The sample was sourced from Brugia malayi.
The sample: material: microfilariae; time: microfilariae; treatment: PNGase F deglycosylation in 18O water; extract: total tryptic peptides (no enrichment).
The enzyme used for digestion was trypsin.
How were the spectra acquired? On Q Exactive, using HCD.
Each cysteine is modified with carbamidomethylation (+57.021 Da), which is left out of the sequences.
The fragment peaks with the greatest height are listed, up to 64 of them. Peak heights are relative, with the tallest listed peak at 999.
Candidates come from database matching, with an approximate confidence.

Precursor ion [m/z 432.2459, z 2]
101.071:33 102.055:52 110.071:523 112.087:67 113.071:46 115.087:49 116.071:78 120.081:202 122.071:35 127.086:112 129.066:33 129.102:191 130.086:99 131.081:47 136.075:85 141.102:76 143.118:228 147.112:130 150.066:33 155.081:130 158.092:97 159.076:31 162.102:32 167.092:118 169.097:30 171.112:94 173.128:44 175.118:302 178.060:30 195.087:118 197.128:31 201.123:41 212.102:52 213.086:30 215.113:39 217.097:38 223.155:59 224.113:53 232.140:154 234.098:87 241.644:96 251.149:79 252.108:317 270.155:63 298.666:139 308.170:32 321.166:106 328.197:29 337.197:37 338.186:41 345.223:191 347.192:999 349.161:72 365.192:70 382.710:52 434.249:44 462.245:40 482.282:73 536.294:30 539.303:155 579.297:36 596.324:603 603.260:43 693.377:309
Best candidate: VAPGGHLGR (99%)
Modified residues: none
Formula: C37H62N14O10
Calculated monoisotopic mass: 862.4773 Da
Error: -0.1 ppm
Matched intensity: 75%
Cleavages seen: 8 of 8
Source protein: 60S ribosomal protein L4, putative (bma-rpl-4, A0A0J9XN73)
Order not shown by the fragments: none
Fragment assignments: 110.071 = immonium H, 112.087 = immonium R-17, 127.086 = int PG-28, 141.102 = int AP-28, 143.118 = a2, 155.081 = int PG, 158.092 = y1-17, 167.092 = int GH-28, 169.097 = int AP, 171.112 = b2, 175.118 = y1, 195.087 = int GH, 212.102 = int PGG, 215.113 = y2-17, 223.155 = int HL-28, 232.140 = y2, 241.644 = y4^2+, 251.149 = int HL, 252.108 = int GGH, 270.155 = y5^2+, 298.666 = y6^2+, 308.170 = int GHL, 328.197 = y3-17, 345.223 = y3, 347.192 = y7^2+, 349.161 = int PGGH, 365.192 = int GGHL, 382.710 = y8^2+, 462.245 = int PGGHL, 482.282 = y4, 539.303 = y5, 579.297 = y6-17, 596.324 = y6, 693.377 = y7